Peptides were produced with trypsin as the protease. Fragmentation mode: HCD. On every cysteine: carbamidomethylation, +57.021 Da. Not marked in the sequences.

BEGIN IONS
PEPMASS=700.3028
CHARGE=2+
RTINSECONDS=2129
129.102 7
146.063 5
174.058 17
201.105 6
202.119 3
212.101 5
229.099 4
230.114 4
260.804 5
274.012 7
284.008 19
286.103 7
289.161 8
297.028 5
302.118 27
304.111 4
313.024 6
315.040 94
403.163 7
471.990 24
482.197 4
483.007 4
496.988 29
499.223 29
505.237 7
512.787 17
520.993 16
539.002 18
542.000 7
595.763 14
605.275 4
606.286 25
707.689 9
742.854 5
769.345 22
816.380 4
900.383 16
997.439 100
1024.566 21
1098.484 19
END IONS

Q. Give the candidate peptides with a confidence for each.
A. {"(ac)-MQTPMYTSENR": 0.99}

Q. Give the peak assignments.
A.
146.063: a1
174.058: b1
201.105: int(PM-CO)
202.119: int(QT-CO)
212.101: int(QT-H2O)
229.099: int(PM)
230.114: int(QT)
289.161: y2
302.118: b2
403.163: b3
499.223: y8^2+
505.237: y4
606.286: y5
769.345: y6
900.383: y7
997.439: y8
1098.484: y9

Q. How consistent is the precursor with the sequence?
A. By calculation the m/z is 700.3027, which means an error of +0.2 ppm.

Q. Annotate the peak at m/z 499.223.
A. Peak at m/z 499.223, assigned y8^2+: the last 8 residues (PMYTSENR), charge 2+.

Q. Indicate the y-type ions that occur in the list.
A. y2, y4, y5, y6, y7, y8 and y9.

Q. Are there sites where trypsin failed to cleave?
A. No missed sites.